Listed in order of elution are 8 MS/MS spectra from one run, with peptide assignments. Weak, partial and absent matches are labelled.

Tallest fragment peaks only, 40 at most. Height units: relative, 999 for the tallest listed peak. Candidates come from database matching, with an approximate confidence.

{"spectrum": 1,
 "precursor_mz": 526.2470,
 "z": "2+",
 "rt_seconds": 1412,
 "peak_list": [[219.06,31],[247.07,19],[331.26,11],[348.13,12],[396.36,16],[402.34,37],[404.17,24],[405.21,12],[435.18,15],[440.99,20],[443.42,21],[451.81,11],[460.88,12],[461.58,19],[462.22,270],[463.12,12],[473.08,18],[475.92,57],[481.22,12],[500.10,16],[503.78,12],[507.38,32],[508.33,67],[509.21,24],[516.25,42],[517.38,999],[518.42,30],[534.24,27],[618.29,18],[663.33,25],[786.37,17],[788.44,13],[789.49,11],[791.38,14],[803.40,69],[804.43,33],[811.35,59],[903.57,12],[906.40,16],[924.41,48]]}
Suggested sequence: EMKEWSNK
Probability: 0.80
Lower-ranked matches: n/a
Annotation: 462.22: y7^2, 516.25: y4-18, 517.38: parent-18^2, 534.24: y4, 663.33: y5

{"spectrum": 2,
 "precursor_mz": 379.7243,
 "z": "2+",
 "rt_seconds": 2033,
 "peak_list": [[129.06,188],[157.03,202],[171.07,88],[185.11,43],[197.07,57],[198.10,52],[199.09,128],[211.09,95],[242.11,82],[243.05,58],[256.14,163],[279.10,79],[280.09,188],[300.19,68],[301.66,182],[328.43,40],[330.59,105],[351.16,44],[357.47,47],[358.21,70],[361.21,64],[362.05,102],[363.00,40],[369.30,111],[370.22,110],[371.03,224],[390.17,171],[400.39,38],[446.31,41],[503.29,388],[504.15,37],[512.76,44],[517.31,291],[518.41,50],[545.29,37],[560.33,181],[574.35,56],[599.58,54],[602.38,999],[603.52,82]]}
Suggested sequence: GVVIDAGK
Probability: 0.75
Lower-ranked matches: n/a
Annotation: 129.06: a2 or y1-18, 157.03: b2, 256.14: b3, 301.66: y6^2, 369.30: b4, 371.03: parent-18^2, 390.17: y4, 503.29: y5, 504.15: y5 isotope, 602.38: y6, 603.52: y6 isotope

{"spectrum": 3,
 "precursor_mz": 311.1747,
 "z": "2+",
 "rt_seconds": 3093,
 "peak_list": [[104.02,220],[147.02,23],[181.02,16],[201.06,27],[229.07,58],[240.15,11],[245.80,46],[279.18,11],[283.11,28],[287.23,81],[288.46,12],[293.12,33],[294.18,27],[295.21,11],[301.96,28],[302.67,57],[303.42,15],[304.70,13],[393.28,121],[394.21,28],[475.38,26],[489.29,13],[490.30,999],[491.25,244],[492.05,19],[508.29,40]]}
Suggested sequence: no confident match

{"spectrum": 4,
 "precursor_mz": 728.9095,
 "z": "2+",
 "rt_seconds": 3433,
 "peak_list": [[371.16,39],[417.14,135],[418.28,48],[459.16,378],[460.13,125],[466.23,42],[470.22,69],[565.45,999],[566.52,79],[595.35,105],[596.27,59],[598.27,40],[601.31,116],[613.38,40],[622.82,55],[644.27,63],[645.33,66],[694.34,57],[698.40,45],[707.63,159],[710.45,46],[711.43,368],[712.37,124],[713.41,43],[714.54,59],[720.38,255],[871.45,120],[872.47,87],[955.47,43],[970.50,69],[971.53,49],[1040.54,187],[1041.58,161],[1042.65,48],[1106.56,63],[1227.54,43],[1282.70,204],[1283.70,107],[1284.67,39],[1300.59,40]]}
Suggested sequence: LVDAAVSRVEIER
Probability: 0.95
Lower-ranked matches: n/a
Annotation: 371.16: a4, 417.14: y3, 418.28: y3 isotope, 470.22: b5, 565.45: y10^2, 622.82: y11^2, 645.33: y5, 871.45: y7-17, 970.50: y8-17, 971.53: y8-17 isotope, 1040.54: b10, 1227.54: y11-17, 1282.70: b12, 1283.70: b12 isotope

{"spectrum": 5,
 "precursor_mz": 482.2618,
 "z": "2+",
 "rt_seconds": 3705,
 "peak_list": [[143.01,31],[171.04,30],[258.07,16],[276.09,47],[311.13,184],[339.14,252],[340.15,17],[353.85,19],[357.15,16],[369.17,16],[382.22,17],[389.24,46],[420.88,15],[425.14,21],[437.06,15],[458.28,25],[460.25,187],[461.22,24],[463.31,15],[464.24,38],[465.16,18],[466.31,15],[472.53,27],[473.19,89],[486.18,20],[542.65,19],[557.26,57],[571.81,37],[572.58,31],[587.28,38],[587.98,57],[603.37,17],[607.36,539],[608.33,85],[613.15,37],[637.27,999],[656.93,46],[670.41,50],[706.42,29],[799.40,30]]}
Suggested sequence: EGAVFAIEK
Probability: 0.95
Lower-ranked matches: n/a
Annotation: 276.09: y2, 339.14: b4-18, 357.15: b4, 389.24: y3, 460.25: y4, 461.22: y4 isotope, 473.19: parent-18^2, 486.18: b5-18, 557.26: b6-18, 607.36: y5, 608.33: y5 isotope, 670.41: b7-18, 706.42: y6, 799.40: b8-18

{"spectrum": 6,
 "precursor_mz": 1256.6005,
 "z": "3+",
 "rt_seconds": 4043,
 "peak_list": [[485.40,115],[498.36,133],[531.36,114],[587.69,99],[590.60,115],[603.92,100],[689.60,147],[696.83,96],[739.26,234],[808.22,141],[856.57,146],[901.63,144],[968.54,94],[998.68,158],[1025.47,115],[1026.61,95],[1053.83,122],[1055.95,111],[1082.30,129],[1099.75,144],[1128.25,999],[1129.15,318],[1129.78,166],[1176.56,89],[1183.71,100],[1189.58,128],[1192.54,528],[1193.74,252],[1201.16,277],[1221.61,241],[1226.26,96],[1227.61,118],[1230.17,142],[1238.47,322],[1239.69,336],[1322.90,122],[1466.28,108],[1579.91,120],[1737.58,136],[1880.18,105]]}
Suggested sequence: no reliable match

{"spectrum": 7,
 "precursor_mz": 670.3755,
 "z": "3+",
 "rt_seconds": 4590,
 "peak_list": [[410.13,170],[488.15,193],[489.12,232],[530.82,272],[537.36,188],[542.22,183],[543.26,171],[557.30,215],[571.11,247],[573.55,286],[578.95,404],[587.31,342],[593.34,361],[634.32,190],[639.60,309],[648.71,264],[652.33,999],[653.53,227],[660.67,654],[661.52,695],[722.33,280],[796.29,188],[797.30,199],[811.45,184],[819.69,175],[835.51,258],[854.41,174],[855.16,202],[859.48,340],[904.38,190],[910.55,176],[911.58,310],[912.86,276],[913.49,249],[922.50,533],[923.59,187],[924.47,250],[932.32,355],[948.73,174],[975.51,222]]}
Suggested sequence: IAGEKTPNIYSLEPHLVK
Probability: 0.95
Lower-ranked matches: n/a
Annotation: 578.95: b11-18^2, 593.34: y5, 722.33: y6, 811.45: b8, 835.51: y7, 912.86: y16^2, 922.50: y8, 923.59: y8 isotope, 924.47: b9, 932.32: b17^2, 948.73: y17^2

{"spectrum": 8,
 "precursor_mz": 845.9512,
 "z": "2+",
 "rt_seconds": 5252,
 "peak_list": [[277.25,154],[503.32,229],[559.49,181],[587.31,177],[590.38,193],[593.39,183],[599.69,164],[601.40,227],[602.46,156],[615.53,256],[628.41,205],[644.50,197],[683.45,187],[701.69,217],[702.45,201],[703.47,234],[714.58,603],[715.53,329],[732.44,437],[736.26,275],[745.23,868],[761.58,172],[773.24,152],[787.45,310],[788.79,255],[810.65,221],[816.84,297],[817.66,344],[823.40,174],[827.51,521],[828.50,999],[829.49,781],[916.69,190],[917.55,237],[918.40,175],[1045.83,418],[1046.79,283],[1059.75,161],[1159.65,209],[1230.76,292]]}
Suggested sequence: none found

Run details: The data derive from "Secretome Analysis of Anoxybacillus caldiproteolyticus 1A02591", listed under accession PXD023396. Material from Thermaerobacillus caldiproteolyticus was analysed. Sample conditions: strain: 1A02591; material: culture supernatant (secretome); medium: casein medium (0.3% casein, 0.2% yeast extract, artificial seawater, pH 7.5); time: 12 h growth at 55°C; extract: TCA/acetone precipitated proteins, trypsin digest; genome: JAEILW000000000. enzyme=trypsin. Mass spectrometer: LTQ Orbitrap Elite. Fragmentation method: CID. Fragment masses are of low resolution, good to about 0.5 m/z.